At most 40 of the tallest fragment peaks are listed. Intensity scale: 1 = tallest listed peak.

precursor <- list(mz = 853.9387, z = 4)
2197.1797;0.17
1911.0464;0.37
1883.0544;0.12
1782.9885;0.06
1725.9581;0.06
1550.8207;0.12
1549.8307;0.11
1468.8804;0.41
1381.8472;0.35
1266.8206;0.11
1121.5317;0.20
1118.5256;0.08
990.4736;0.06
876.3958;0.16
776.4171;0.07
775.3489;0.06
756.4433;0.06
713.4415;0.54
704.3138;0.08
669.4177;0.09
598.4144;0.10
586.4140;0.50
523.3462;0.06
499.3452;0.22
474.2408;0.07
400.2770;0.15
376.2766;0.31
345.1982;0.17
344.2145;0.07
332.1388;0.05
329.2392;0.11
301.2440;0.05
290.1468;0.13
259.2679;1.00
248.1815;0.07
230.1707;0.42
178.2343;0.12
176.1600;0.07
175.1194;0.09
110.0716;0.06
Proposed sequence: [TMT6plex]-VAVVDPVK[TMT6plex]DSPC[Carbamidomethyl]GQVADVEITAHYNDR [90%]
Mods: a TMT 6/10/11-plex tag on the N-terminus, a TMT 6/10/11-plex tag on K8 and carbamidomethylation on C12; Matched intensity: 55%; Backbone bonds with an ion: 17 of 26; Protein: N5-carboxyaminoimidazole ribonucleotide synthase (purK, P12045); Location: 35-61; Measured neutral mass: 3411.726 Da; Stretches of unproven order: P6-K8, P11-C12, V15-V18, E19-I20, H23-N25
Peak identities: y1 (175.12); y2 (290.15); y5 (704.31); y6 (775.35); y7 (876.40); y9 (1118.53); b1 (329.24); b2 (400.28); b3 (499.35); b4 (598.41); b5 (713.44); b8 (1266.82); b9 (1381.85); b10 (1468.88); b12 (1725.96); b13 (1782.99); b14 (1911.05); a1 (301.24); a14 (1883.05); internal-DPVK[TMT6plex] (669.42); internal-PVK[TMT6plex]DS (756.44); imm H (110.07); intact tag (230.17)

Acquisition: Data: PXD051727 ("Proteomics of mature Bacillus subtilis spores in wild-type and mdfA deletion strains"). Organism: Bacillus subtilis PY79. For digestion, trypsin was used. Instrument for these spectra: Orbitrap Fusion.